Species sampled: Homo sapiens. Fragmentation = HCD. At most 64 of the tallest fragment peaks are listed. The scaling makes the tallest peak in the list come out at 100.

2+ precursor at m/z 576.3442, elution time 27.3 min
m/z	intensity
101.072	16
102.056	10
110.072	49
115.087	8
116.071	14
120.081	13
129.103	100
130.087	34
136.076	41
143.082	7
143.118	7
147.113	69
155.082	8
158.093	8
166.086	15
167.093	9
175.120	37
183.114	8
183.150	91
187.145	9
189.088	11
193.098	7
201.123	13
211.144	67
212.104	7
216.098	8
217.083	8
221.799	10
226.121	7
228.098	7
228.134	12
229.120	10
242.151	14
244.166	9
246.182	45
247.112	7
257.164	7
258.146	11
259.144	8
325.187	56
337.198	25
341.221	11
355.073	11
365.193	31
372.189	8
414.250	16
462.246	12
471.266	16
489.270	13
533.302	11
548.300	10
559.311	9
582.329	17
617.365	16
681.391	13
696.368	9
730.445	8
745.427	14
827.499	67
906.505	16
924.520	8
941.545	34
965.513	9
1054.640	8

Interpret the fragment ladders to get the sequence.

Precursor (2+) at m/z 576.3442: neutral mass 1150.674 Da.

From a start of water plus a proton (19.018), the y ions read from the C-terminal end:
y1 147.113: +128.095 = K
y2 246.182: +99.069 = V
y4 489.270: +243.088 = possibly D + Q, or E + N, or G + W
y5 617.365: +128.095 = K
y6 730.445: +113.080 = L/I
y7 827.499: +97.054 = P
y8 941.545: +114.046 = N
Spacing between the final y ion and MH+: 210.14 = possibly L/I + P

b-ion ladder, read starting at the N-terminus, from a single proton (1.007):
b2 211.144: +210.137 = possibly L/I + P
b3 325.187: +114.043 = N
b? 906.505: +581.318 = a gap (residues unknown)
Whole peptide (MH+, less water) minus the last b ion: 227.17 = possibly K + V

Result: [210.137]NPLK[243.088]VK, incomplete where a mass is shown. Mass does not tell L from I, so L stands for either.

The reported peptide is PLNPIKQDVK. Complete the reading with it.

Gap 210.137 -> PL (210.137)
Gap 243.088 -> QD (243.086)
Peptide mass: 1150.671 Da (calculated).

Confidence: near certain, 99%
Peak labels:
147.11	y1
246.18	y2
489.27	y4
617.37	y5
730.45	y6
827.50	y7
414.25	y7++
941.55	y8
211.14	b2
325.19	b3
906.51	b8
129.10	y1-H2O
130.09	y1-NH3
924.52	y8-NH3
183.15	a2
212.10	int(NP)
228.13	int(LN)
372.19	int(KQD)
582.33	int(PIKQD)
681.39	int(PIKQDV)
101.07	imm(Q)